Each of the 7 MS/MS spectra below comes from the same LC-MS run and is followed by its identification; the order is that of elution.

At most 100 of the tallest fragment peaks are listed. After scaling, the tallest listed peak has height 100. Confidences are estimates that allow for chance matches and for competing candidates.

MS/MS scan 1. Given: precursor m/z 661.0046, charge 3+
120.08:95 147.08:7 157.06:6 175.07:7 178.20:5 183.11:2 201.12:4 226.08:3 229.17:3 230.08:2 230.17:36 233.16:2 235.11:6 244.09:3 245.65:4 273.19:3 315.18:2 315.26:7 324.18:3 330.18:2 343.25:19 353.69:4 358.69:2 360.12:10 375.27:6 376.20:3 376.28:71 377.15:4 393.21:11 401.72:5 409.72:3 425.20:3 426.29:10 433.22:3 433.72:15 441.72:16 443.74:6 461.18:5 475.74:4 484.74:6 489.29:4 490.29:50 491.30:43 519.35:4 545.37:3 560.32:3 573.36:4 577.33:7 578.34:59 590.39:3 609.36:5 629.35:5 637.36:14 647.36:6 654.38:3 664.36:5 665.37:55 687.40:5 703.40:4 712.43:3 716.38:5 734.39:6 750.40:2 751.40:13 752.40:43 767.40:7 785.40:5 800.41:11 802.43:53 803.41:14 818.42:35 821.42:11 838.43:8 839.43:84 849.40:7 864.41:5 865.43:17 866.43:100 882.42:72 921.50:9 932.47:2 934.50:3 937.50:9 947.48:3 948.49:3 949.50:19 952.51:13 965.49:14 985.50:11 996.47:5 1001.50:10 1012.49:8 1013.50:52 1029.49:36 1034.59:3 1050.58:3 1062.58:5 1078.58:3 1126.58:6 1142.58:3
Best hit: [TMT6plex]-LM[Dioxidation]FNDFLSSSSDK[TMT6plex]
Assignment confidence: 0.90
Marked peaks: [(120.08, "Imm-F"), (147.08, "internal-SS-CO"), (157.06, "internal-SS-H2O"), (175.07, "internal-SS"), (183.11, "internal-LS-H2O"), (201.12, "internal-LS"), (230.08, "internal-ND"), (230.17, "intact tag"), (315.26, "a1+"), (324.18, "y4-H2O++"), (343.25, "b1+"), (376.28, "y1+"), (377.15, "internal-FND"), (491.30, "y2+"), (560.32, "y3-H2O+"), (578.34, "y3+"), (647.36, "y4-H2O+"), (665.37, "y4+"), (734.39, "y5-H2O+"), (752.40, "y5+"), (767.40, "b4+"), (821.42, "y6-H2O+"), (839.43, "y6+"), (864.41, "b5-H2O+"), (882.42, "b5+"), (934.50, "y7-H2O+"), (952.51, "y7+"), (1001.50, "a6+"), (1029.49, "b6+"), (1142.58, "b7+")]

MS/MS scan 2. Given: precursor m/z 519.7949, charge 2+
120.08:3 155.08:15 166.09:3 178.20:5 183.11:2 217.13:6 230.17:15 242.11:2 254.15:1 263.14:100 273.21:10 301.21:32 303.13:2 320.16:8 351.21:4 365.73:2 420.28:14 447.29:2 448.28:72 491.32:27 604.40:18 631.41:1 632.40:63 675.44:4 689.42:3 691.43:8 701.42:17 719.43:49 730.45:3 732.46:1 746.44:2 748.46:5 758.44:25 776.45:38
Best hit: [TMT6plex]-AFAISGPF
Assignment confidence: 0.99
Marked peaks: [(120.08, "Imm-F"), (155.08, "internal-GP"), (166.09, "y1+"), (230.17, "intact tag"), (242.11, "internal-SGP"), (263.14, "y2+"), (273.21, "a1+"), (301.21, "b1+"), (320.16, "y3+"), (420.28, "a2+"), (448.28, "b2+"), (491.32, "a3+"), (604.40, "a4+"), (632.40, "b4+"), (691.43, "a5+"), (701.42, "b5-H2O+"), (719.43, "b5+"), (748.46, "a6+"), (758.44, "b6-H2O+"), (776.45, "b6+")]

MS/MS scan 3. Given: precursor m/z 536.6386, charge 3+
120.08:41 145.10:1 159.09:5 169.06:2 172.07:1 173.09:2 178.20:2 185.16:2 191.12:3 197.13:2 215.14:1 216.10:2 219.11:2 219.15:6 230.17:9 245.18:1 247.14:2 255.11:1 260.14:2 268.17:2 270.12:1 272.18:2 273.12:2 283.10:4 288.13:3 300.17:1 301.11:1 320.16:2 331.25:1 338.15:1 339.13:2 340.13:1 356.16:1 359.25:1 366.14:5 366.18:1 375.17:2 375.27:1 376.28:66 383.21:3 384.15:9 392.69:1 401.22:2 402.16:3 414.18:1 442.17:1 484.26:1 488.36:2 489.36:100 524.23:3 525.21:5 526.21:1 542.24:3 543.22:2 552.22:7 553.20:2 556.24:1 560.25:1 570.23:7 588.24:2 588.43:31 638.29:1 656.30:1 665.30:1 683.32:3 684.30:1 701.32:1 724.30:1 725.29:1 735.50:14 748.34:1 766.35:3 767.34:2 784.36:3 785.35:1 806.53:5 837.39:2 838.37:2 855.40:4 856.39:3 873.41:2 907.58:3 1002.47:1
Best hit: EGNTWLTAFVLK[TMT6plex]
Assignment confidence: 0.99
Marked peaks: [(120.08, "Imm-F"), (145.10, "internal-TA-CO"), (159.09, "Imm-W"), (169.06, "b2-H2O+"), (172.07, "internal-GN"), (173.09, "internal-TA"), (191.12, "internal-AF-CO"), (197.13, "internal-LT-H2O"), (215.14, "internal-LT"), (216.10, "internal-NT"), (219.11, "internal-AF"), (219.15, "internal-FV-CO"), (230.17, "intact tag"), (245.18, "y2++"), (247.14, "internal-FV"), (260.14, "internal-TW-CO"), (270.12, "internal-TW-H2O"), (272.18, "internal-WL-CO"), (273.12, "a3+"), (283.10, "b3-H2O+"), (288.13, "internal-TW"), (300.17, "internal-WL"), (301.11, "b3+"), (320.16, "internal-TAF"), (359.25, "y1-NH3+"), (376.28, "y1+"), (383.21, "internal-TWL-H2O"), (384.15, "b4-H2O+"), (401.22, "internal-TWL"), (402.16, "b4+"), (489.36, "y2+"), (560.25, "a5+"), (570.23, "b5-H2O+"), (588.24, "b5+"), (588.43, "y3+"), (683.32, "b6-H2O+"), (684.30, "b6-NH3+"), (701.32, "b6+"), (735.50, "y4+"), (784.36, "b7-H2O+"), (785.35, "b7-NH3+"), (806.53, "y5+"), (855.40, "b8-H2O+"), (856.39, "b8-NH3+"), (873.41, "b8+"), (907.58, "y6+"), (1002.47, "b9-H2O+")]

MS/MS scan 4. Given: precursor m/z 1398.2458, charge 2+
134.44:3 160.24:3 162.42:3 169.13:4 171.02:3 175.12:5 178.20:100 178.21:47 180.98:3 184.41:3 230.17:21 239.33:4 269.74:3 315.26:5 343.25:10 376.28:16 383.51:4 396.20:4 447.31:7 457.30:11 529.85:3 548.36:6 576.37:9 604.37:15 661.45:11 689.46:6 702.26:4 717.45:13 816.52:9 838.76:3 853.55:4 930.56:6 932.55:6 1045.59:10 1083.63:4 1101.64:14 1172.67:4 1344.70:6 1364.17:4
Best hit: [TMT6plex]-INFLVNN[Deamidated]GGGQFMAPVEDITAK[TMT6plex] selected as M+1
Assignment confidence: 0.90
Marked peaks: [(230.17, "intact tag"), (315.26, "a1+"), (343.25, "b1+"), (376.28, "y1+"), (447.31, "y2+"), (457.30, "b2+"), (548.36, "y3+"), (576.37, "a3+"), (604.37, "b3+"), (661.45, "y4+"), (689.46, "a4+"), (717.45, "b4+"), (816.52, "b5+"), (930.56, "b6+"), (1045.59, "b7+"), (1083.63, "y8-H2O+"), (1101.64, "y8+"), (1172.67, "y9+"), (1344.70, "b11+")]

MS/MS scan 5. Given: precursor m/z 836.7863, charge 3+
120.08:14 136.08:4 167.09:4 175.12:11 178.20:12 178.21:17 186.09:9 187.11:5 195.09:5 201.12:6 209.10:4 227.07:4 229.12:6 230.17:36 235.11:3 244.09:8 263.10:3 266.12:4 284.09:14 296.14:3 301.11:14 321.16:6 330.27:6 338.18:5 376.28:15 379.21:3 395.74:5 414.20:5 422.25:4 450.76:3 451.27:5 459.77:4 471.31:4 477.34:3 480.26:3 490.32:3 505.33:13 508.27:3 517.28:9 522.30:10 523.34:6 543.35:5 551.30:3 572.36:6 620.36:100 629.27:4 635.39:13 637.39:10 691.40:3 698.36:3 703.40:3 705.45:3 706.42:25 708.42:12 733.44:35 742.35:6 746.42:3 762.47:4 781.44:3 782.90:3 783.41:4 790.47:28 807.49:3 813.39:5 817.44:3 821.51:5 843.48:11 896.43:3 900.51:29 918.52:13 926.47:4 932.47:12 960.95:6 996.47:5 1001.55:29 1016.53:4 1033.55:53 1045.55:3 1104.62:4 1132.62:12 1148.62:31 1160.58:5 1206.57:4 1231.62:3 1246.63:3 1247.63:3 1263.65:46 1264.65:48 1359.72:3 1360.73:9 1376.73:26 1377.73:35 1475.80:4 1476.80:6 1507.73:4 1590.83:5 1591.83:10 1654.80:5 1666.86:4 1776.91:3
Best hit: K[TMT6plex]FDLGQDVIDFTGHALALYR
Assignment confidence: 0.99
Marked peaks: [(120.08, "Imm-F"), (136.08, "Imm-Y"), (167.09, "internal-GH-CO"), (175.12, "y1+"), (186.09, "internal-GQ"), (195.09, "internal-GH"), (201.12, "internal-DL-CO"), (209.10, "internal-HA"), (229.12, "internal-DL"), (230.17, "intact tag"), (235.11, "internal-FD-CO"), (244.09, "internal-QD"), (263.10, "internal-FD"), (266.12, "internal-GHA"), (296.14, "internal-TGH"), (301.11, "internal-GQD"), (321.16, "y2-NH3+"), (330.27, "a1+"), (338.18, "y2+"), (379.21, "internal-GHAL"), (395.74, "b5++"), (414.20, "internal-DLGQ"), (422.25, "y7++"), (450.76, "y8++"), (451.27, "y3+"), (459.77, "b6++"), (477.34, "a2+"), (505.33, "b2+"), (508.27, "b7-H2O++"), (517.28, "b7++"), (522.30, "y4+"), (620.36, "b3+"), (635.39, "y5+"), (705.45, "a4+"), (706.42, "y6+"), (733.44, "b4+"), (762.47, "a5+"), (790.47, "b5+"), (843.48, "y7+"), (900.51, "y8+"), (918.52, "b6+"), (1001.55, "y9+"), (1016.53, "b7-NH3+"), (1033.55, "b7+"), (1104.62, "a8+"), (1132.62, "b8+"), (1148.62, "y10+"), (1246.63, "y11-NH3+"), (1247.63, "y11-NH3+ isotope"), (1263.65, "y11+"), (1264.65, "y11+ isotope"), (1360.73, "b10+"), (1376.73, "y12+"), (1377.73, "y12+ isotope"), (1475.80, "y13+"), (1476.80, "y13+ isotope"), (1590.83, "y14+"), (1591.83, "b12-NH3+")]

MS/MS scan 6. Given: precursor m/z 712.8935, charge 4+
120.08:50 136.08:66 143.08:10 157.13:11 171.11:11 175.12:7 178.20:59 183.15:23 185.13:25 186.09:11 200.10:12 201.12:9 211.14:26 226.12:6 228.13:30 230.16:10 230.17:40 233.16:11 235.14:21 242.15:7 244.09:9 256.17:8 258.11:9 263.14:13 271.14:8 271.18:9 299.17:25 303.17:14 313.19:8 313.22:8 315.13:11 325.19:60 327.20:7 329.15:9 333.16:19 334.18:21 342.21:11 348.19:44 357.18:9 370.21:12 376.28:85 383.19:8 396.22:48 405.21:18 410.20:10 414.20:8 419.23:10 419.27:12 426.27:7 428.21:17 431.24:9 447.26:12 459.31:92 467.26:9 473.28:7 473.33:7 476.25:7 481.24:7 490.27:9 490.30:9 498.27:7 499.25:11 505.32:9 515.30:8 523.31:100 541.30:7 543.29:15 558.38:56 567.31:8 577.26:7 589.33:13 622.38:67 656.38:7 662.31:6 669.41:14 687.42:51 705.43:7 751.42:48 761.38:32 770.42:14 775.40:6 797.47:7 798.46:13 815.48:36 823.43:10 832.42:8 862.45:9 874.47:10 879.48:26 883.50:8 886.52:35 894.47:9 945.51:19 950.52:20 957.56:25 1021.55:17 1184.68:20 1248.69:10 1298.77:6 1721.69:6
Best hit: LAYVAAGDLAPINAFIGGLAAQEVM[Oxidation]K[TMT6plex]
Assignment confidence: 0.99
Marked peaks: [(120.08, "Imm-F"), (136.08, "Imm-Y"), (157.13, "a2+"), (185.13, "b2+"), (200.10, "internal-AAG"), (228.13, "internal-IGG"), (230.17, "intact tag"), (242.15, "internal-VAA"), (244.09, "internal-AGD"), (256.17, "internal-LAA"), (271.14, "internal-AAQ"), (299.17, "internal-INA"), (313.19, "internal-GLAA"), (315.13, "internal-AAGD"), (325.19, "internal-PIN"), (329.15, "internal-AQE"), (333.16, "internal-NAF"), (334.18, "internal-AYV"), (348.19, "b3+"), (357.18, "internal-QEV"), (376.28, "y1+"), (396.22, "internal-APIN"), (405.21, "internal-AYVA"), (419.27, "a4+"), (428.21, "internal-AQEV"), (431.24, "y5-H2O++"), (447.26, "b4+"), (459.31, "y2-CH4SO+"), (523.31, "y2+"), (543.29, "internal-PINAF"), (558.38, "y3-CH4SO+"), (589.33, "b6+"), (622.38, "y3+"), (656.38, "internal-PINAFI"), (687.42, "y4-CH4SO+"), (751.42, "y4+"), (761.38, "b8+"), (815.48, "y5-CH4SO+"), (862.45, "y5-NH3+"), (874.47, "b9+"), (879.48, "y5+"), (886.52, "y6-CH4SO+"), (945.51, "b10+"), (950.52, "y6+"), (957.56, "y7-CH4SO+"), (1021.55, "y7+"), (1184.68, "y10-CH4SO+"), (1248.69, "y10+")]

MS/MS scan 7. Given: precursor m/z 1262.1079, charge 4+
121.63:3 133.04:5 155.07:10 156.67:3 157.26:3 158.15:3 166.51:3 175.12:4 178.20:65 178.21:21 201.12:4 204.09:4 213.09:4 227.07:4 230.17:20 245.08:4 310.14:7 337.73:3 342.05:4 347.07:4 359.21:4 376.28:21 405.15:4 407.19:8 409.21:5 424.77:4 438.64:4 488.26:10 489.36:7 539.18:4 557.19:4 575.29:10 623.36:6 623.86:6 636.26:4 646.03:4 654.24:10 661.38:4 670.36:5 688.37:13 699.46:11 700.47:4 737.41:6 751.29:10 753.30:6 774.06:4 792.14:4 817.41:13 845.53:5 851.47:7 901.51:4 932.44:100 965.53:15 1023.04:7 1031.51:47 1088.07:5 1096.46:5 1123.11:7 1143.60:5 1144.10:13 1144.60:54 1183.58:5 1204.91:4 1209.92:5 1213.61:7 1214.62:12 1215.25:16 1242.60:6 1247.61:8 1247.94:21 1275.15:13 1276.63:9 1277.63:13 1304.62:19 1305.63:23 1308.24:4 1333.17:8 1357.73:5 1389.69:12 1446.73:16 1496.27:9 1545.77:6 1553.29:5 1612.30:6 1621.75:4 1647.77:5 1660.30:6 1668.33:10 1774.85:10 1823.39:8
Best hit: [TMT6plex]-EESLEDVLC[Carbamidomethyl]PPPDNDDVINDFDIEDEVVEVEN[Deamidated]REENLLK[TMT6plex] selected as M+1
Assignment confidence: 0.85
Lower-ranked matches: [TMT6plex]-EESLEDVLC[Carbamidomethyl]PPPDNDDVINDFDIEDEVVEVENREEN[Deamidated]LLK[TMT6plex] selected as M+1 - 0.05
Marked peaks for the first candidate: [(133.04, "Imm-C(cam)"), (201.12, "internal-SL"), (213.09, "internal-PD"), (227.07, "internal-ED-H2O"), (230.17, "intact tag"), (245.08, "internal-ED"), (310.14, "internal-PPD"), (359.21, "b1+"), (376.28, "y1+"), (407.19, "internal-PPPD"), (488.26, "b2+"), (489.36, "y2+"), (557.19, "internal-PDNDD"), (575.29, "b3+"), (623.36, "y8++"), (623.86, "y8++ isotope"), (636.26, "internal-PPPDND"), (654.24, "internal-PPDNDD"), (670.36, "b4-H2O+"), (688.37, "b4+"), (699.46, "y4-NH3+"), (737.41, "y10++"), (817.41, "b5+"), (845.53, "y5+"), (851.47, "y12++"), (932.44, "b6+"), (965.53, "y14++"), (1023.04, "y15++"), (1031.51, "b7+"), (1144.10, "y17++"), (1144.60, "b8+"), (1215.25, "y29+++"), (1247.61, "y30+++"), (1247.94, "y30+++ isotope"), (1275.15, "y19++"), (1276.63, "a9+"), (1277.63, "a9+ isotope"), (1304.62, "b9+"), (1305.63, "b9+ isotope"), (1357.73, "y9-NH3+"), (1389.69, "y21++"), (1553.29, "y24++")]

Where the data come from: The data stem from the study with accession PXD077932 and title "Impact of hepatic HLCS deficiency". Species of origin: Mus musculus. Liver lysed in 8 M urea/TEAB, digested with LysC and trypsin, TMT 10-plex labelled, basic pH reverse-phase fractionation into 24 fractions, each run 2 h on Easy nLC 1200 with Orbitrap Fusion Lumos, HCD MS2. Sample conditions: run type: fraction series; material: liver; genotype: Hlcs floxed; time: 24 h fasted; tmt mix: eGFP-injected control and iCre-injected Hlcs liver knockout; fraction: 10. The peptides come from proteins digested with trypsin. Fragmentation: HCD; instrument: Orbitrap Fusion Lumos.